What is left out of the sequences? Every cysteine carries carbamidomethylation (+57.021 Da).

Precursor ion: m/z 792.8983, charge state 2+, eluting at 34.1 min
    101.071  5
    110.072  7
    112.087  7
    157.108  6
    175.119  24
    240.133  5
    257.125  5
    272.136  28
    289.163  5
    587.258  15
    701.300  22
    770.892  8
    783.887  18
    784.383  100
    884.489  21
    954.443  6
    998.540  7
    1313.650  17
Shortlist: {"RDWENPGVTQLNR": 0.99}
Modified residues: none
Molecular formula: C67H105N23O22
Mass error: +1.0 ppm
Bond coverage: 6 of 12
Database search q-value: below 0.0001
Protein: Beta-galactosidase (lacZ, P00722)
Residues: 15-27
Protein's organism: Escherichia coli
Peak identities:
| m/z | ion |
|---|---|
| 784.383 | prec-NH3²⁺ |
| 272.136 | b2 |
| 175.119 | y1 |
| 701.300 | b5 |
| 884.489 | y8 |
| 783.887 | prec-H2O²⁺ |
| 1313.650 | y11 |
| 587.258 | b4 |
| 998.540 | y9 |
| 112.087 | imm. R-NH3 |
| 954.443 | b8 |
| 157.108 | y1-H2O |
| 101.071 | imm. Q |
| 289.163 | y2 |

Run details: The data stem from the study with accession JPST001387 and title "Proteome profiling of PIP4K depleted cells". Taxonomy: Homo sapiens. Recorded for this sample: strain: U2OS; material: cells. Proteolytic enzyme: trypsin. Instrument of acquisition: Q Exactive.